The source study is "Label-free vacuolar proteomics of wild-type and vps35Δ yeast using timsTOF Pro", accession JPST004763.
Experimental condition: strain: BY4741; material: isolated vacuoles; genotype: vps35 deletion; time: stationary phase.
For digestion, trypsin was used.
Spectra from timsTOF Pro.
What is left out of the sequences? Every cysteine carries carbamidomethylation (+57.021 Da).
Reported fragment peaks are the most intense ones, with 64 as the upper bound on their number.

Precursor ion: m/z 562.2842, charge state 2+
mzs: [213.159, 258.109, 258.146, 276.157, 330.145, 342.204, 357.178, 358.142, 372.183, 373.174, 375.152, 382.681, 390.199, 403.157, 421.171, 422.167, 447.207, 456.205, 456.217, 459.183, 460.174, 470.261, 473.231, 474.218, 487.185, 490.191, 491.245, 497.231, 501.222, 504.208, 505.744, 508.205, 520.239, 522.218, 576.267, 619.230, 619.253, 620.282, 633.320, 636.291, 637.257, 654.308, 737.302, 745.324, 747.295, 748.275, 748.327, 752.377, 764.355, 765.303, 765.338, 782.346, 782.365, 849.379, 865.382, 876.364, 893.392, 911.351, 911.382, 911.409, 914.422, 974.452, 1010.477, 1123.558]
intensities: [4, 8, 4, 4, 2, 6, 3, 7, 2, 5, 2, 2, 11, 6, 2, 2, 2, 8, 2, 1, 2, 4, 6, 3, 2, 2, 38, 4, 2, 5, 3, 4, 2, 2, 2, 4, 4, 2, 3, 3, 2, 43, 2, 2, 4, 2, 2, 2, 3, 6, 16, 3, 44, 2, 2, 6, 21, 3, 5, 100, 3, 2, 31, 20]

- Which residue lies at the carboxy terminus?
  The residue is lysine (K).

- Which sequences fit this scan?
  #1 IVEQYTNEK - near certain, 99%

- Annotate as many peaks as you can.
  911.409: y7, 782.365: y6, 654.308: y5, 491.245: y4, 1010.477: y8, 893.392: y7-18, 1123.558: parent, 765.338: y6-17, 390.199: y3, 258.109: internal-EQ, 456.205: y7^2, 473.231: y4-18, 342.204: b3, 403.157: internal-EQY-18, 373.174: y3-17, 213.159: b2, 276.157: y2, 470.261: b4, 258.146: y2-18, 508.205: internal-YTNE, 497.231: y8-17^2, 474.218: y4-17, 764.355: y6-18, 357.178: internal-VEQ, 633.320: b5, 505.744: y8^2, 636.291: y5-18, 382.681: y6-18^2, 447.207: y7-18^2, 520.239: internal-VEQY, 372.183: y3-18, 522.218: internal-EQYT, 421.171: internal-EQY

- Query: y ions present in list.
  y2, y3, y4, y5, y6, y7 and y8.